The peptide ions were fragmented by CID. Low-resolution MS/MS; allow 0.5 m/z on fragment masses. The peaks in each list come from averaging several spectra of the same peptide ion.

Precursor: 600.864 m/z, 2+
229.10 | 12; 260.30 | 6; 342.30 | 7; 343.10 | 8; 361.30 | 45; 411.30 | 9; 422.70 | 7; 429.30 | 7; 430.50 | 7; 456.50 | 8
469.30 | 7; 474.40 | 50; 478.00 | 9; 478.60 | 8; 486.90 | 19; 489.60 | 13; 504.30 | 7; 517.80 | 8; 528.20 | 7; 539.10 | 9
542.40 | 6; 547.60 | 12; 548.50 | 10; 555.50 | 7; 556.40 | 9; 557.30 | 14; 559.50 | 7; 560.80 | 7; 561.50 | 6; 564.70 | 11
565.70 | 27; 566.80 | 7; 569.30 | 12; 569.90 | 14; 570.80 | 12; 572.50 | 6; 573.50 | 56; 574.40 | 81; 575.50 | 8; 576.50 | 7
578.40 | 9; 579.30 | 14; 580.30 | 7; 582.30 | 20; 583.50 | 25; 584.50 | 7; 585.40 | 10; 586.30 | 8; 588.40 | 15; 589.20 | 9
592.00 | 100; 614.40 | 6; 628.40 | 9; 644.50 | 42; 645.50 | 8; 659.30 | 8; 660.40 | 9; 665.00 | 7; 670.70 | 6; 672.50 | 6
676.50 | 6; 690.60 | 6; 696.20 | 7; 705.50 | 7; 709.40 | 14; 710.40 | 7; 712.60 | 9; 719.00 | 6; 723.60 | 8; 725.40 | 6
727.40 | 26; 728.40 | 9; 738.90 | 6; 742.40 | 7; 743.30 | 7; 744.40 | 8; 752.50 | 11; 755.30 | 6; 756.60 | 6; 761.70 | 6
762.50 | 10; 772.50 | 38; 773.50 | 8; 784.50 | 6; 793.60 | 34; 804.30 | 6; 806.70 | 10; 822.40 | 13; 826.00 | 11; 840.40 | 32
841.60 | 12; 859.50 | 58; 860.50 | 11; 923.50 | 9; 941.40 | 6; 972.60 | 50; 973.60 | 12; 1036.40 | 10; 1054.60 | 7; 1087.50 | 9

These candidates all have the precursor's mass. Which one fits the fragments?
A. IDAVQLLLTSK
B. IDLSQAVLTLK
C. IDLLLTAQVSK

Option B, IDLSQAVLTLK. b and y ions matched in the spectrum: 6 for A, 20 for B and 8 for C.

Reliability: 99%
Annotation: 229.10 (b(2)); 260.30 (y(2)); 342.30 (b(3)); 361.30 (y(3)); 411.30 (b(4)-H2O); 429.30 (b(4)); 474.40 (y(4)); 486.90 (y(9)++); 556.40 (y(5)-NH3); 557.30 (b(5)); 573.50 (y(5)); 592.00 (prec-H2O++); 628.40 (b(6)); 644.50 (y(6)); 645.50 (y(6) isotope); 709.40 (b(7)-H2O); 727.40 (b(7)); 728.40 (b(7) isotope); 772.50 (y(7)); 773.50 (y(7) isotope); 822.40 (b(8)-H2O); 840.40 (b(8)); 841.60 (b(8) isotope); 859.50 (y(8)); 860.50 (y(8) isotope); 923.50 (b(9)-H2O); 972.60 (y(9)); 973.60 (y(9) isotope); 1054.60 (b(10)); 1087.50 (y(10))